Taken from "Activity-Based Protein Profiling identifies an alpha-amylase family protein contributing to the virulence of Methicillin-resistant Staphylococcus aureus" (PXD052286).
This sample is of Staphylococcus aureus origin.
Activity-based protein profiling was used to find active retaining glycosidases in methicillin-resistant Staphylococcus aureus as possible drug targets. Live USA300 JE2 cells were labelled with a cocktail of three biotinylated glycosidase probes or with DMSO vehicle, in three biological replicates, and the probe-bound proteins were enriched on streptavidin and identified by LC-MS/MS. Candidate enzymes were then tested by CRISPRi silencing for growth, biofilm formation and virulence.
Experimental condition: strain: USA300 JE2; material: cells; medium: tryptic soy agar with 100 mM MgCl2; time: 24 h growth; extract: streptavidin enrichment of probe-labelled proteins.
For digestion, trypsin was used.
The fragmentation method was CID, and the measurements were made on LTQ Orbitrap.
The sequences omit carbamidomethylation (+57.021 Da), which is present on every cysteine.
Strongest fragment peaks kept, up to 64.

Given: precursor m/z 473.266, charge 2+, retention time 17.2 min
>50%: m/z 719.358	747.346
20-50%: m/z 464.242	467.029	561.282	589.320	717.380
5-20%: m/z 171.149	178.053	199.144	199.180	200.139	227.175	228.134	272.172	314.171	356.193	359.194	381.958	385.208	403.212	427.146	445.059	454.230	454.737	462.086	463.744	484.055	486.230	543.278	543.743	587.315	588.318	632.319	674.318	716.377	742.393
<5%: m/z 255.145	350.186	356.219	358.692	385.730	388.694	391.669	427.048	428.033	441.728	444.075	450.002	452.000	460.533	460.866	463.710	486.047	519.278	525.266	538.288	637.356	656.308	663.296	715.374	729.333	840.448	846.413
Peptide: LIEASVGEK - favoured, 80%
Measured neutral mass: 944.517 Da
Explained peaks: 199.180: a2, 227.175: b2, 356.219: b3, 519.278: y5, 719.358: y7